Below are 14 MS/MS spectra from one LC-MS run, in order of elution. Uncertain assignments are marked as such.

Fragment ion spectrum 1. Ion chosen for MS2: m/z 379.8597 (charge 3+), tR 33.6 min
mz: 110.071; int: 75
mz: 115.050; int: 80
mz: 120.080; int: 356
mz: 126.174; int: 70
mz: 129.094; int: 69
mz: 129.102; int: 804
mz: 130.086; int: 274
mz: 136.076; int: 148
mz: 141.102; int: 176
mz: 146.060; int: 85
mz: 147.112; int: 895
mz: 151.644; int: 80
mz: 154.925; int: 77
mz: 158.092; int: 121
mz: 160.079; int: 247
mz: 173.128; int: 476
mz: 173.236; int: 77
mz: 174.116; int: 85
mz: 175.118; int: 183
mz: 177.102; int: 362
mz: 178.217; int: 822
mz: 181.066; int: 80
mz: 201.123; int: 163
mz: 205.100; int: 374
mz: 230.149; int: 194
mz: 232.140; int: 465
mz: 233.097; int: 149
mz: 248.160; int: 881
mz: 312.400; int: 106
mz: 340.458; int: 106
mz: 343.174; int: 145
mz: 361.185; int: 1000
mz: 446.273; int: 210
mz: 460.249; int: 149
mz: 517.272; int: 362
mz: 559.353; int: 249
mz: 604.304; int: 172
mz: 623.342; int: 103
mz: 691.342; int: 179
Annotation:
y1+ +R: 175.118
y2+ +G: 232.140
y3+ +E: 361.185
y4+ +V: 460.249
y5+ +G: 517.272
y6+ +S: 604.304
y7+ +S: 691.342
b2+ +GF: 205.100
y1-NH3+: 158.092
y3-H2O+: 343.174
a2+: 177.102
immonium F: 120.080
Candidate peptides:
- GFK[+114.0429]SSGVEGR (0.99)
Modified residues: a diglycine remnant of ubiquitin on K3; Elemental formula: C47H76N16O17; Measured neutral mass: 1136.557 Da

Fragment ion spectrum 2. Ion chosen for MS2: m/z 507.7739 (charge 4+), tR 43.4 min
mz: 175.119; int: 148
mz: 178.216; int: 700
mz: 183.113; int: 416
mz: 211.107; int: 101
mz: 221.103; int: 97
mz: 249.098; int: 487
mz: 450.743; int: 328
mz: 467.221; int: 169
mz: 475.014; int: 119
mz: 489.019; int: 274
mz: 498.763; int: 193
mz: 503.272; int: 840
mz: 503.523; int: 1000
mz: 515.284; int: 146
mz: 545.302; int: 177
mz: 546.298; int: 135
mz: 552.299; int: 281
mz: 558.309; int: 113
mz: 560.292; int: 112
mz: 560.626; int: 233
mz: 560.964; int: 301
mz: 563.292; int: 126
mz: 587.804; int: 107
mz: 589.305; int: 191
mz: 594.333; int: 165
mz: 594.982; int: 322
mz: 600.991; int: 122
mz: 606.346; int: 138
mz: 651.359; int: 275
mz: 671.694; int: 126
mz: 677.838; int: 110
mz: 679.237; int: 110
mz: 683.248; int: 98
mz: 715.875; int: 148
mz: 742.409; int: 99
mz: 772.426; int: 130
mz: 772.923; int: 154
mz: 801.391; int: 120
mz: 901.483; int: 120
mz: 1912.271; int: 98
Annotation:
y1+ +R: 175.119
y4+ +LQE: 545.302
y9++: 651.359
y10++ +E: 715.875
y11++ +L: 772.426
y11+++: 515.284
y13+++ +EQ: 600.991
b2-NH3+: 211.107
b4-H2O+: 467.221
parent-H2O++++: 503.272
parent-NH3++++: 503.523
y11++ isotope: 772.923
Candidate peptides:
- QVEQLEK[+114.0429]EKKELQER (0.40)
- QVEQLEKEKK[+114.0429]ELQER (0.35)
- QVEQLEKEK[+114.0429]KELQER (0.15)
Localization is not certain.
Measured neutral mass: 2027.066 Da

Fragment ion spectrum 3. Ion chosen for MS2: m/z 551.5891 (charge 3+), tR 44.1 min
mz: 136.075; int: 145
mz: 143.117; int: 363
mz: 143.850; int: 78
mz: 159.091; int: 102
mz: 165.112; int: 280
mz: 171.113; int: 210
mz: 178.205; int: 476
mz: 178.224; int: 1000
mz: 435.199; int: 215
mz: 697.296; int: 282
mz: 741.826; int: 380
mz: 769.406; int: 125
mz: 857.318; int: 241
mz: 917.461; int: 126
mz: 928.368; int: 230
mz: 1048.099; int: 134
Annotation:
y4+: 435.199
y6+ +FD: 697.296
y7+ +C[+57.0215]: 857.318
y8+ +A: 928.368
y12++: 741.826
b2+ +AV: 171.113
a2+: 143.117
Candidate peptides:
- AVPTNK[+114.0429]AC[+57.0215]FDC[+57.0215]GAK (0.90)
Modified residues: a diglycine remnant of ubiquitin on K6, carbamidomethylation on C8 and carbamidomethylation on C11; Elemental formula: C68H109N21O23S2; Measured neutral mass: 1651.745 Da

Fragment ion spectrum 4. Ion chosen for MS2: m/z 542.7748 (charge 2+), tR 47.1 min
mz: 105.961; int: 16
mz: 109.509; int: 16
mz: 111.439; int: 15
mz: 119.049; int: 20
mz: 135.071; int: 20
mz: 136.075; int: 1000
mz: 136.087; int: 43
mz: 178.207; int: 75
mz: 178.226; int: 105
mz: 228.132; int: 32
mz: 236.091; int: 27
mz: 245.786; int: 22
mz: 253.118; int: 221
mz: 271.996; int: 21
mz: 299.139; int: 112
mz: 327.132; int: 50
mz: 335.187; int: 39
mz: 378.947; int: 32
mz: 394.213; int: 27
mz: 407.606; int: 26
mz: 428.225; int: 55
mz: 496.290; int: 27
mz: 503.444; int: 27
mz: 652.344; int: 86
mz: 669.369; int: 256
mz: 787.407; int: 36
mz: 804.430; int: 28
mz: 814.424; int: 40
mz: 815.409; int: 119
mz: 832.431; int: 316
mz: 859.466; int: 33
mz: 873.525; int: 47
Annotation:
y2+ +YA: 253.118
b3+ +K[+114.0429]AN: 428.225
b5+ +LQ: 669.369
b5++: 335.187
b6+ +Y: 832.431
b5-NH3+: 652.344
b6-H2O+: 814.424
b6-NH3+: 815.409
a6+: 804.430
NL internal: 228.132
YY-CO internal: 299.139
YY internal: 327.132
immonium Y: 136.075
Candidate peptides:
- K[+114.0429]ANLQYYA (0.90)
Modified residues: a diglycine remnant of ubiquitin on K1; Elemental formula: C49H73N13O15; Measured neutral mass: 1083.535 Da

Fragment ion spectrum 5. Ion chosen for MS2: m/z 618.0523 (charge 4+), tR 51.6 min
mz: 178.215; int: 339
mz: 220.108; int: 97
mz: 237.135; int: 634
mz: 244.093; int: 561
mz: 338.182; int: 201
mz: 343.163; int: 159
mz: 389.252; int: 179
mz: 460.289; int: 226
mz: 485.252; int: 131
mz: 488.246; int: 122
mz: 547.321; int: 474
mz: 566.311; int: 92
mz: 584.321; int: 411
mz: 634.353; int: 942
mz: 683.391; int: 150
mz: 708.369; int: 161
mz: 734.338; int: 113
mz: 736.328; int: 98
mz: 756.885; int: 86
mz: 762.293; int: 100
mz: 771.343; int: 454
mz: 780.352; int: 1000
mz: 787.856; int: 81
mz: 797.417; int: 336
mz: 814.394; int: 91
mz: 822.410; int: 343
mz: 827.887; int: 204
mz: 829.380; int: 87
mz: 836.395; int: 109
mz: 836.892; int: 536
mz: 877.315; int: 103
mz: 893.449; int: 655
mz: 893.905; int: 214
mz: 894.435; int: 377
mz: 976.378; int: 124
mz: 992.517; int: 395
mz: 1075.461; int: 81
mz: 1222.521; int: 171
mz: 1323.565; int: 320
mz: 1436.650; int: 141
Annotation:
y2+ +K[+114.0429]K: 389.252
y3+ +A: 460.289
y4+ +S: 547.321
y5+ +S: 634.353
y6+ +Y: 797.417
y13++: 836.395
y14++ +D: 893.905
b2+ +VH: 237.135
b3+ +T: 338.182
b4+ +F: 485.252
b5+ +V: 584.321
b6+ +V: 683.391
b13++: 780.352
b14++ +I: 836.892
b5-H2O+: 566.311
b13-H2O++: 771.343
b14-H2O++: 827.887
SSAK[+114.0429] internal: 488.246
Candidate peptides:
- VHTFVVDC[+57.0215]SNREDIYSSAK[+114.0429]K (0.99)
Modified residues: carbamidomethylation on C8 and a diglycine remnant of ubiquitin on K19; Elemental formula: C105H165N31O36S; Measured neutral mass: 2468.180 Da

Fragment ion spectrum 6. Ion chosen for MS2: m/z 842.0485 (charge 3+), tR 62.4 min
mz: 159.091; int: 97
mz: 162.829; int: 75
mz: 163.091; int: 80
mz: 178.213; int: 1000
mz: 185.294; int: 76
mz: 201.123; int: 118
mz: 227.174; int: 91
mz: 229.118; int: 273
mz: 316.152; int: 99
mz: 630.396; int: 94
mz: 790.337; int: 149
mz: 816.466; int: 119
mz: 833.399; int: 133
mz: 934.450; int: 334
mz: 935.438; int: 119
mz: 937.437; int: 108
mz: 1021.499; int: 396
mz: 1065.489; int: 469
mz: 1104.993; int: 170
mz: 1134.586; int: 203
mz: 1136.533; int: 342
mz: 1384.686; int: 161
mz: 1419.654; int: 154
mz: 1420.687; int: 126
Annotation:
y6+: 833.399
y7+ +T: 934.450
y8+ +M: 1065.489
y9+ +A: 1136.533
y11+ +PW: 1419.654
y18++: 1104.993
b2+ +VE: 229.118
b3+ +S: 316.152
a2+: 201.123
immonium W: 159.091
Candidate peptides:
- VESPGTYQQDPWAMTDEEK[+114.0429]AK (0.90)
Modified residues: a diglycine remnant of ubiquitin on K19; Elemental formula: C108H162N28O40S; Measured neutral mass: 2523.124 Da

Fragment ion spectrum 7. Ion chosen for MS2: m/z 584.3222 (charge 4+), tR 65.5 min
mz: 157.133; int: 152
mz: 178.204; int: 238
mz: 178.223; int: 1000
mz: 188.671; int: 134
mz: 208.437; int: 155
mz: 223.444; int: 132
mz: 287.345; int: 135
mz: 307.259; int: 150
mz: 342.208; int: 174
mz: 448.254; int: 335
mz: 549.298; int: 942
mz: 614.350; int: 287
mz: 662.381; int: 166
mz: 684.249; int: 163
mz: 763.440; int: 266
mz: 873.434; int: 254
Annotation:
y4+: 448.254
y5+ +T: 549.298
y6+ +L: 662.381
b5+: 614.350
Candidate peptides:
- KKEEVPEFTK[+114.0429]IQTLTSSVR (0.80)
- something else (0.20)
Measured neutral mass: 2333.260 Da

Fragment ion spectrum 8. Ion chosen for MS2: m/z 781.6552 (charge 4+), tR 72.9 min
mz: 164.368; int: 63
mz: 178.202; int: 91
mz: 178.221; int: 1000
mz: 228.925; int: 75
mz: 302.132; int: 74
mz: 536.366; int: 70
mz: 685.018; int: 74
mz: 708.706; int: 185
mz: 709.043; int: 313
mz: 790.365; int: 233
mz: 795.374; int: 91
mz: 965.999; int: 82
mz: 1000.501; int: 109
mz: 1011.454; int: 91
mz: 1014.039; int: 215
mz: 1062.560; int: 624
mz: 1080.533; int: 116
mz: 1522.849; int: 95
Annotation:
y8+: 1011.454
y16++: 1014.039
y17++ +P: 1062.560
y17+++: 708.706
b7+: 790.365
b9+ +PL: 1000.501
y17+++ isotope: 709.043
Candidate peptides:
- LPDDTTFPLPPPRPK[+114.0429]NVIFEDEEKSK (0.50)
- LPDDTTFPLPPPRPKNVIFEDEEK[+114.0429]SK (0.05)
- something else (0.45)
Localization is not certain.
Measured neutral mass: 3122.592 Da

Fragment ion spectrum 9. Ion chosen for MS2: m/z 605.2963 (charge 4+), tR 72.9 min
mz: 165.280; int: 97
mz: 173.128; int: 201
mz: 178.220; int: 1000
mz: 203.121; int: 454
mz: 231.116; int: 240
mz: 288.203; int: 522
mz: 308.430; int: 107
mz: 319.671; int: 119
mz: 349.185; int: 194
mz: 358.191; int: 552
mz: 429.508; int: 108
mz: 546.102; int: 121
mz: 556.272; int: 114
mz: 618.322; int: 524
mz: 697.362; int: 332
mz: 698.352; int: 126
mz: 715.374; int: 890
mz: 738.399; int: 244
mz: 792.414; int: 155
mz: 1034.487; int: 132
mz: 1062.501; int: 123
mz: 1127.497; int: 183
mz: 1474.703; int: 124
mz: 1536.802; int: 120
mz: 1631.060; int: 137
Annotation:
y2+ +LR: 288.203
y6+: 618.322
y7+ +P: 715.374
y7++: 358.191
b2+ +VM: 231.116
y7-H2O+: 697.362
y7-NH3+: 698.352
y7-H2O++: 349.185
a2+: 203.121
Candidate peptides:
- VMTVSFHK[+114.0429]YGEYFPGTGDLR (0.60)
- something else (0.40)
Measured neutral mass: 2417.156 Da

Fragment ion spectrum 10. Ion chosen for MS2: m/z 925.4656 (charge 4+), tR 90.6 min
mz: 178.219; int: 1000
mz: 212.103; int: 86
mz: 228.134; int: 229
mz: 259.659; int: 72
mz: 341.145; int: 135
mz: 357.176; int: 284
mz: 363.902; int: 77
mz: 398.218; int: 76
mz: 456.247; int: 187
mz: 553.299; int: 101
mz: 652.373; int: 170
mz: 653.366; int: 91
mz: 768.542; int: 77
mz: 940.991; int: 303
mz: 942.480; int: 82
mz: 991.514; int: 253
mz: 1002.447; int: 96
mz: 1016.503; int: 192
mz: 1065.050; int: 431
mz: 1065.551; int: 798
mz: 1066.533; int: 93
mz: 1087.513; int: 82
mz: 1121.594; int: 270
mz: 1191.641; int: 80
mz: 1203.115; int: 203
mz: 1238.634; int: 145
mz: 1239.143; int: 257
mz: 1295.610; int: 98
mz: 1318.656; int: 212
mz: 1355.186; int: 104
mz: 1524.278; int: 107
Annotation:
y15++: 940.991
y16++ +T: 991.514
y17++ +F: 1065.050
y18++ +L: 1121.594
y19++ +Y: 1203.115
y20++ +A: 1238.634
y21++ +C[+57.0215]: 1318.656
y25+++: 1016.503
b2+ +VQ: 228.134
b3+ +E: 357.176
b4+ +V: 456.247
b5+ +P: 553.299
b6+ +V: 652.373
PN internal: 212.103
PNE internal: 341.145
y17++ isotope: 1065.551
y20++ isotope: 1239.143
Candidate peptides:
- VQEVPVPNEAC[+57.0215]AYLFTPEWLQGINK[+114.0429]DRPTGR (0.90)
Modified residues: carbamidomethylation on C11 and a diglycine remnant of ubiquitin on K25; Elemental formula: C164H252N46O50S; Measured neutral mass: 3697.833 Da

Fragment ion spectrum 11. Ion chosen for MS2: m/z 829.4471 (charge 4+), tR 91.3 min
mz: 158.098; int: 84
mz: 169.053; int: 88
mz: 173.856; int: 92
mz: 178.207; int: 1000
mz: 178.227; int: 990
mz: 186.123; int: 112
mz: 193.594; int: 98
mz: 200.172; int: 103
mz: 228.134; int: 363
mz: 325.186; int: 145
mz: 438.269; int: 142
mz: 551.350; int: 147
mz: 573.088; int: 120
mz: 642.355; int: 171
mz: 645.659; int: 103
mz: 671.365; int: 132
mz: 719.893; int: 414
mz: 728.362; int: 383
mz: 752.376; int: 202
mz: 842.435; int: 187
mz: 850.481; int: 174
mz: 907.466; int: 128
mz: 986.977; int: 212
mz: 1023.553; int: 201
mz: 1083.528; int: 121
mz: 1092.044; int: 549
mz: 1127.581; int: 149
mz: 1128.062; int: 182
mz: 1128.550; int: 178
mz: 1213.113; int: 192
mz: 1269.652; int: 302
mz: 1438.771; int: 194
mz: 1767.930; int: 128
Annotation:
y6+: 642.355
y12++: 671.365
y13+ +P: 1438.771
y13++: 719.893
y15++ +NM: 842.435
y17++ +C[+57.0215]E: 986.977
y19++ +PL: 1092.044
y19+++: 728.362
b2+ +LN: 228.134
b4+ +LP: 438.269
b5+ +I: 551.350
y19-NH3++: 1083.528
NLP internal: 325.186
Candidate peptides:
- LNLPINIIGLAPLC[+57.0215]ENMPSGK[+114.0429]ANKPGDVVR (0.55)
- LNLPINIIGLAPLC[+57.0215]ENMPSGKANK[+114.0429]PGDVVR (0.35)
Localization is not certain.
Measured neutral mass: 3313.759 Da

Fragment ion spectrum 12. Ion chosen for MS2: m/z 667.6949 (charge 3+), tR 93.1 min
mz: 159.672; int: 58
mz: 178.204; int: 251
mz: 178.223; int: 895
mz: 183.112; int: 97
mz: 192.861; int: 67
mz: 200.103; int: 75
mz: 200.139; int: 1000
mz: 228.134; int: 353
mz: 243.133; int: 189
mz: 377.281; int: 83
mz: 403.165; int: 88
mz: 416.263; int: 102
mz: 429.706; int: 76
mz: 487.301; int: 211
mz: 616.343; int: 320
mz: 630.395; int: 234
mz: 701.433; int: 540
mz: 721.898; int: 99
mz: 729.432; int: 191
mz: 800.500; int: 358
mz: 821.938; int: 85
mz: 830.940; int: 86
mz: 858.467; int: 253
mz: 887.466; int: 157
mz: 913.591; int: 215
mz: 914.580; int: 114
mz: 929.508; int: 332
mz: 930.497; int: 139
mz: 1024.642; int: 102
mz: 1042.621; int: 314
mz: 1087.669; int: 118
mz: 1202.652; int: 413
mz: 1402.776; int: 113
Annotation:
y4+: 630.395
y5+ +A: 701.433
y6+ +V: 800.500
y7+ +L: 913.591
y8+ +E: 1042.621
y9+ +C[+57.0215]: 1202.652
y11+ +SL: 1402.776
y13++ +EE: 830.940
y14++ +L: 887.466
b2+ +NI: 228.134
y13-H2O++: 821.938
a2+: 200.139
LE internal: 243.133
LC[+57.0215]E internal: 403.165
Candidate peptides:
- NILEESLC[+57.0215]ELVAK[+114.0429]QLK (0.95)
- NILEESLC[+57.0215]ELVAKQLK[+114.0429] (0.05)
Localization is not certain.
Modified residues: carbamidomethylation on C8 and a diglycine remnant of ubiquitin on K13; Elemental formula: C86H149N23O29S; Measured neutral mass: 2000.063 Da

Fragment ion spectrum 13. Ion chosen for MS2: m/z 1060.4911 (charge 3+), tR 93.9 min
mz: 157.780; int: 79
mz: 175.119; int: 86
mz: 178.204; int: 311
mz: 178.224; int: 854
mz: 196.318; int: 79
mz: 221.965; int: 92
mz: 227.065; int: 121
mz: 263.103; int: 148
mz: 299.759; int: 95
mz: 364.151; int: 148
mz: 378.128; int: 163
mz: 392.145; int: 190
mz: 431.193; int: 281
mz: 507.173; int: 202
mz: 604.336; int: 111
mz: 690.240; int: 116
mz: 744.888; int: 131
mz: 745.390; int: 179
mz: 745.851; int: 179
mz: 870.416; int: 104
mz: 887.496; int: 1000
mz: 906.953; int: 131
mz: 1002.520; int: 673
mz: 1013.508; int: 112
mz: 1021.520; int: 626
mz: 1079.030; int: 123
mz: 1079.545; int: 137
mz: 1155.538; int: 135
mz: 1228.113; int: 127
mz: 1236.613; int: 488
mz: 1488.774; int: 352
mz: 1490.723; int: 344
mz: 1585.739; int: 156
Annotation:
y1+ +R: 175.119
y5+: 604.336
y8+ +PSV: 887.496
y9+ +D: 1002.520
y12+ +PFK[+114.0429]: 1488.774
y12++: 744.888
y17++: 1021.520
y18++ +D: 1079.030
y21++ +PFA: 1236.613
b3+ +[+42.0106]-SDF: 392.145
b4+ +D: 507.173
y15-NH3++: 906.953
y21-NH3++: 1228.113
b2-H2O+: 227.065
b6-H2O+: 690.240
a3+: 364.151
DF internal: 263.103
DFD internal: 378.128
PFAD internal: 431.193
y12++ isotope: 745.390
Candidate peptides:
- [+42.0106]-SDFDSNPFADPDLNNPFK[+114.0429]DPSVTQVTR (0.90)
Modified residues: acetylation on the N-terminus and a diglycine remnant of ubiquitin on K18; Elemental formula: C138H203N37O50; Measured neutral mass: 3178.451 Da

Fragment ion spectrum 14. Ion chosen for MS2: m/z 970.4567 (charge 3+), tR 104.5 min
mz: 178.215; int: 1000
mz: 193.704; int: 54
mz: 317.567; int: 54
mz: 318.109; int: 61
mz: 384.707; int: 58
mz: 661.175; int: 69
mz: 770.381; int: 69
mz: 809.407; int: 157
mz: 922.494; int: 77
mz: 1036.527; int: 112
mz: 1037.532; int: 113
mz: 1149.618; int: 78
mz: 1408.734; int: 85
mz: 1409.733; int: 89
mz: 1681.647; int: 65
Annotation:
y7+: 809.407
y8+ +I: 922.494
y9+ +N: 1036.527
y10+ +I: 1149.618
y13+ +TSA: 1408.734
b3+ +DMA: 318.109
y9+ isotope: 1037.532
y13+ isotope: 1409.733
Candidate peptides:
- DMAK[+114.0429]SYYEANDVTSAINIIDEAFSK (0.90)
Modified residues: a diglycine remnant of ubiquitin on K4; Elemental formula: C126H193N31O46S; Measured neutral mass: 2908.348 Da

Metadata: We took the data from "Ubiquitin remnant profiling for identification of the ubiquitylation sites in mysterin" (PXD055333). The sample derives from Homo sapiens. The sample: strain: HEK293T; material: cells; genotype: mysterin RING finger and ATPase mutant (H4014N/K2426A/K2775A) overexpression; extract: K-ε-GG ubiquitin remnant peptide enrichment. Proteins were subjected to digestion with trypsin. Which instrument and fragmentation? Orbitrap Fusion Lumos and HCD.